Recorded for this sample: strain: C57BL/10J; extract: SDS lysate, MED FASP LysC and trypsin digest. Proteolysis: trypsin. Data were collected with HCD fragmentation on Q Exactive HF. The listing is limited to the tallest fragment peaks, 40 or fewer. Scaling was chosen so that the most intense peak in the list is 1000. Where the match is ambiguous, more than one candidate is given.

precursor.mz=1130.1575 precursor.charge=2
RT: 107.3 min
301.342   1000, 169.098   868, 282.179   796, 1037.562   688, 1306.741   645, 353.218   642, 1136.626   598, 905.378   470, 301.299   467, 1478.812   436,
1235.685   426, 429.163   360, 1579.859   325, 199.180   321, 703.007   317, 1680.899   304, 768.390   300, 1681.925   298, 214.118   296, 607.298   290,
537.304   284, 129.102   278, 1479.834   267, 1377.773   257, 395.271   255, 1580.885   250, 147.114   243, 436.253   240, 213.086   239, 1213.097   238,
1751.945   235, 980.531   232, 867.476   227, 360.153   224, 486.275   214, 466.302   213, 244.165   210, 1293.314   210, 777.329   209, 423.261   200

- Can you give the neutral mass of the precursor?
  Subtract 1.00728 from the m/z and multiply the result by 2: 2258.300 Da.

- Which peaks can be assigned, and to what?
  - y1, 147.114
- y3, 423.261
- y6, 768.390
- y7, 867.476
- y8, 980.531
- y9, 1037.562
- y10, 1136.626
- y11, 1235.685
- y12, 1306.741
- y13, 1377.773
- y14, 1478.812
- y15, 1579.859
- y16, 1680.899
- y17, 1751.945
- b4, 395.271
- y1-H2O, 129.102
- a2, 199.180
- int. IPA, 282.179
- int. PAIA, 353.218

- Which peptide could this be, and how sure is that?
  - IIPAIATTTAAVVGLVCLELYK (prob. 99%)

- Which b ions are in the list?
  b4.

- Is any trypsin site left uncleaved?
  It has none.

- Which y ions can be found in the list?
  y1, y3, y6, y7, y8, y9, y10, y11, y12, y13, y14, y15, y16 and y17.

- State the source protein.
  Ubiquitin-like modifier-activating enzyme 1 (Uba1, Q02053), residues 890 to 911.